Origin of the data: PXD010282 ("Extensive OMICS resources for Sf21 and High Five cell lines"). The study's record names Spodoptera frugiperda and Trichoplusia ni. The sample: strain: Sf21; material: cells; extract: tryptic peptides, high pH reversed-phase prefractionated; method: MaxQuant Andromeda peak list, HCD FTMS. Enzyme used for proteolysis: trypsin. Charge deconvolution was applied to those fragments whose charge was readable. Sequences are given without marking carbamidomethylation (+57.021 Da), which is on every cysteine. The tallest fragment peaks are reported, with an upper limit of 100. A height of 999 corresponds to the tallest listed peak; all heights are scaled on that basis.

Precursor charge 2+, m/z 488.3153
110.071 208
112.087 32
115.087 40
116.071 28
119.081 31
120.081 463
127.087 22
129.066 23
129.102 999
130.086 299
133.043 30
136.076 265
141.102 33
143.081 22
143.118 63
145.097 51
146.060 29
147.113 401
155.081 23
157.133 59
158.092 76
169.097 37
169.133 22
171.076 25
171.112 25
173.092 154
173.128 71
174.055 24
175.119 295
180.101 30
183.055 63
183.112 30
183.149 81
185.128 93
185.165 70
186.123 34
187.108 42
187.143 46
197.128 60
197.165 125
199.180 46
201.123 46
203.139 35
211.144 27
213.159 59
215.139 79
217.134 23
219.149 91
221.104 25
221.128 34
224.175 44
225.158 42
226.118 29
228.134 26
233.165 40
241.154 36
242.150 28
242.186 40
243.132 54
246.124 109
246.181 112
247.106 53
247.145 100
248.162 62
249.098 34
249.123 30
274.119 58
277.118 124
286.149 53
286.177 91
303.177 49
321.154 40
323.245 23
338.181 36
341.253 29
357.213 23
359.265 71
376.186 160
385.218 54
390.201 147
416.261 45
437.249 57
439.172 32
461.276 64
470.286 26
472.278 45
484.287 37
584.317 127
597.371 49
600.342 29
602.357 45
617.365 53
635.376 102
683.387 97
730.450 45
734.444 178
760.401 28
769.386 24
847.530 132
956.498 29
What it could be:
  KLVFELVK: fair
Measured neutral mass: 974.616 Da
Peak annotations:
147.113  y1
246.181  y2
359.265  y3
635.376  y5
734.444  y6
847.530  y7
242.186  b2
341.253  b3
617.365  b5
730.450  b6
129.102  y1-H2O
130.086  y1-NH3
224.175  b2-H2O
225.158  b2-NH3
323.245  b3-H2O
600.342  b5-NH3
357.213  b6-NH3^2
376.186  int VFE
390.201  int FEL
120.081  immonium F